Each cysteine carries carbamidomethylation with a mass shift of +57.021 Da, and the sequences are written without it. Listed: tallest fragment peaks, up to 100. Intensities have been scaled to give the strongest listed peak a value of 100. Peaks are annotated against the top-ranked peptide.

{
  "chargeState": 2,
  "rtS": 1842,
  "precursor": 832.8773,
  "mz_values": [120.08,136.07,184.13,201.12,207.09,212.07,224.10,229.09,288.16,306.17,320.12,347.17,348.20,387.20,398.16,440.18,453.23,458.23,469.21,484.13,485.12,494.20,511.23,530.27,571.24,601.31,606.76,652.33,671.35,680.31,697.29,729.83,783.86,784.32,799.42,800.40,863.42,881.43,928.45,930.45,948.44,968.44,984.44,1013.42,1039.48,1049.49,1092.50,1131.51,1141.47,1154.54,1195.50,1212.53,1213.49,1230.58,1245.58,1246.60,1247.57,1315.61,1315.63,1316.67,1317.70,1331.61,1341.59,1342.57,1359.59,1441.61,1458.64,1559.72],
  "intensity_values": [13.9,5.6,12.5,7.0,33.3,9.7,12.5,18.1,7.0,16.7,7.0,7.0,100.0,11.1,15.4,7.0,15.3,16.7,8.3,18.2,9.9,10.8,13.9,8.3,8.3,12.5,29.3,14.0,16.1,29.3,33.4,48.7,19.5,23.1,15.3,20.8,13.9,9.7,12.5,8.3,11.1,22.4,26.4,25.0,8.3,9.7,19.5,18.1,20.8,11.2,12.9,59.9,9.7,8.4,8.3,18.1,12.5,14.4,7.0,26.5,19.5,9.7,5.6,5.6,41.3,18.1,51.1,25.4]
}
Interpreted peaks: 120.08: immonium F; 201.12: VT internal; 207.09: y(2); 212.07: b(2)-NH3; 229.09: b(2); 288.16: y(3)-H2O; 306.17: y(3); 347.17: QAF internal; 440.18: b(4); 453.23: y(4); 494.20: b(5)-NH3; 511.23: b(5); 652.33: y(6); 697.29: b(7); 784.32: b(8); 863.42: y(8)-H2O; 881.43: y(8); 1013.42: b(10); 1039.48: y(10); 1141.47: b(11); 1154.54: y(11); 1195.50: b(12)-NH3; 1212.53: b(12); 1341.59: b(13)-H2O; 1342.57: b(13)-NH3; 1359.59: b(13); 1441.61: b(14)-NH3; 1458.64: b(14); 1559.72: b(15)
Putative IDs: {"NNPNADASTQQAFVTS": "99%"}
Formula: C68H105N21O28; Calculated mass: 1663.7438 Da; Error: -2.2 ppm; Bond coverage: 12 of 15; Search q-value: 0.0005; Protein's organism: Arabidopsis thaliana; Neutral mass: 1663.740 Da; Cleavage: one end was not made by the enzyme; Order not shown by the fragments: P3-N4, T9-Q10

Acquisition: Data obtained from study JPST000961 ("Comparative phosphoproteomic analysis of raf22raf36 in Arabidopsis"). The sample analysed here came from Arabidopsis thaliana. Proteins were cut into peptides with trypsin. Which instrument? TripleTOF 5600.